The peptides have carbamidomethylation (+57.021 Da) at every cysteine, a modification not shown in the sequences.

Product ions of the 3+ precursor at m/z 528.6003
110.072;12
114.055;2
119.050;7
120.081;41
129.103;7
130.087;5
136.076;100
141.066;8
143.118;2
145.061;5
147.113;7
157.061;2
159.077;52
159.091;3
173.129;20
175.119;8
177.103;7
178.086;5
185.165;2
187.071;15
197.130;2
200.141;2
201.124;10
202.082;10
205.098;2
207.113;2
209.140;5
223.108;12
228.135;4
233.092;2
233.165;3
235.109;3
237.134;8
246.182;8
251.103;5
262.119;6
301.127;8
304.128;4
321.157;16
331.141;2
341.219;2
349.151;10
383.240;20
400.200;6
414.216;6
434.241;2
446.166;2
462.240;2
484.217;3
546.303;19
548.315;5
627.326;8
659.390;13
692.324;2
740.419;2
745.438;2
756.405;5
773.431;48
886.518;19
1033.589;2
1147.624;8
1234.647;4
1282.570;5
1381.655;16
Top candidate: DAYSGGFINLYHVK (prob. 0.99)
Chemical formula: C74H106N18O21 | Calculated mass: 1582.7780 Da | Precursor mass error: +0.7 ppm | Explained intensity: 77% | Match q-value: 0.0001 | From protein: Proteasome subunit beta (BJF96_g2190, A0A2J8DEN8) | Protein's organism: Verticillium dahliae
Labelled peaks:
110.072;12 (immonium H)
114.055;2 (n/a)
119.050;7 (n/a)
120.081;41 (immonium F)
129.103;7 (y1-H2O)
130.087;5 (y1-NH3)
136.076;100 (immonium Y)
141.066;8 (n/a)
143.118;2 (n/a)
145.061;5 (int SG)
147.113;7 (y1)
157.061;2 (n/a)
159.077;52 (a2)
159.091;3 (n/a)
173.129;20 (n/a)
175.119;8 (n/a)
177.103;7 (int GF-CO)
178.086;5 (n/a)
185.165;2 (n/a)
187.071;15 (b2)
197.130;2 (n/a)
200.141;2 (int IN-CO)
201.124;10 (n/a)
202.082;10 (int SGG)
205.098;2 (int GF)
207.113;2 (int AY-CO)
209.140;5 (int HV-CO)
223.108;12 (int YS-CO)
228.135;4 (int IN)
233.092;2 (int YS-H2O)
233.165;3 (n/a)
235.109;3 (int AY)
237.134;8 (int HV)
246.182;8 (y2)
251.103;5 (int YS)
262.119;6 (int GGF)
301.127;8 (int YH)
304.128;4 (n/a)
321.157;16 (n/a)
331.141;2 (n/a)
341.219;2 (int INL)
349.151;10 (int SGGF)
383.240;20 (y3)
400.200;6 (int YHV)
414.216;6 (int LYH)
434.241;2 (n/a)
446.166;2 (n/a)
462.240;2 (n/a)
484.217;3 (n/a)
546.303;19 (y4)
548.315;5 (n/a)
627.326;8 (n/a)
659.390;13 (y5)
692.324;2 (n/a)
740.419;2 (n/a)
745.438;2 (n/a)
756.405;5 (y6-NH3)
773.431;48 (y6)
886.518;19 (y7)
1033.589;2 (y8)
1147.624;8 (y10)
1234.647;4 (y11)
1282.570;5 (n/a)
1381.655;16 (n/a)

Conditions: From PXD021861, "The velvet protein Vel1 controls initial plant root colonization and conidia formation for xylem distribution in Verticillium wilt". Organism of origin: Verticillium dahliae JR2. The proteins had been digested by trypsin. Acquisition was done on Q Exactive HF. Where isotope peaks gave a fragment's charge, it was converted to its singly charged m/z.